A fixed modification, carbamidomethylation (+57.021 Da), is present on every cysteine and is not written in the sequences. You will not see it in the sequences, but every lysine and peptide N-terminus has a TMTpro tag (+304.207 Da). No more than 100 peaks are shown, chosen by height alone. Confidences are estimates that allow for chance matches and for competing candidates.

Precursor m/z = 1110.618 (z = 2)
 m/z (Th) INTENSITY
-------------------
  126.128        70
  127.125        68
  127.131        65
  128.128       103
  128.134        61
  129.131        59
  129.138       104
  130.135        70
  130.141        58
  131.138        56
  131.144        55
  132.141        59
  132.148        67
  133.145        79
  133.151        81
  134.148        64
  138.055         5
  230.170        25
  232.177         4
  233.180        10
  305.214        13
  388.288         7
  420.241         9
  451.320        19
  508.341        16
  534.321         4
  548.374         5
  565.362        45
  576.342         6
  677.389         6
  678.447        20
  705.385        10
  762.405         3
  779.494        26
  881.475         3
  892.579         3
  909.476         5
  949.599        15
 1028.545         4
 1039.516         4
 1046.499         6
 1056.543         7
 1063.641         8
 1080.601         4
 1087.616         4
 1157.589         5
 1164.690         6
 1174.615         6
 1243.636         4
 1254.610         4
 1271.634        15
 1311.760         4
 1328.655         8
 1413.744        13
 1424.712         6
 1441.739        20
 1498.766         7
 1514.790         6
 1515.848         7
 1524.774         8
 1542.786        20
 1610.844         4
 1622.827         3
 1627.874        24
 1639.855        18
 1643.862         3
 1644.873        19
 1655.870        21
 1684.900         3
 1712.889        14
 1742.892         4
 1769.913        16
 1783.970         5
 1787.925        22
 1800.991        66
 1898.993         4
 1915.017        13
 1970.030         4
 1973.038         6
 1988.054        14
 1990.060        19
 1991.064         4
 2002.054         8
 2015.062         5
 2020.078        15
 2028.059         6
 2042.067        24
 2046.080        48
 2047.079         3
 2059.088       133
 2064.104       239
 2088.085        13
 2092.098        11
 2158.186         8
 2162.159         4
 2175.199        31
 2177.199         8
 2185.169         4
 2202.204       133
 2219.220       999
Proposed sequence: DREGFFTNGLTLGGK (0.99)
Matched intensity: 46%; Bond coverage: 14 of 14; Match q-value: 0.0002; Protein match: Profilin-2 (Pfn2, Q9EPC6); Residues: 55-69; Taxon: Rattus norvegicus
Ion assignments:
451.320	y1
508.341	y2
565.362	y3
678.447	y4
779.494	y5
892.579	y6
949.599	y7
1063.641	y8
1164.690	y9
1311.760	y10
1515.848	y12
1800.991	y14
420.241	b1
576.342	b2
705.385	b3
762.405	b4
909.476	b5
1056.543	b6
1157.589	b7
1271.634	b8
1328.655	b9
1441.739	b10
1542.786	b11
1655.870	b12
1712.889	b13
1769.913	b14
1627.874	y13-NH3
1783.970	y14-NH3
1039.516	b6-NH3
1254.610	b8-NH3
1424.712	b10-NH3
1524.774	b11-H2O
677.389	a3
881.475	a5
1028.545	a6
1243.636	a8
1413.744	a10
1514.790	a11
1684.900	a13
305.214	cleaved tag
126.128	tag reporter
127.125	tag reporter
127.131	tag reporter
128.128	tag reporter
128.134	tag reporter
129.131	tag reporter
129.138	tag reporter
130.135	tag reporter
130.141	tag reporter
131.138	tag reporter
131.144	tag reporter
132.141	tag reporter
132.148	tag reporter
133.145	tag reporter
133.151	tag reporter
134.148	tag reporter

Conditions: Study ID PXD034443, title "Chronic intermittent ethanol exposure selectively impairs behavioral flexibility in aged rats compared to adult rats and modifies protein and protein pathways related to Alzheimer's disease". Species of origin: Rattus norvegicus. Experimental condition: material: hippocampus; time: young adult (8 weeks old at start); tmt mix: ethanol gavage and water gavage rats; fraction: 9. Protease for the digest: trypsin. The data come from Q Exactive HF.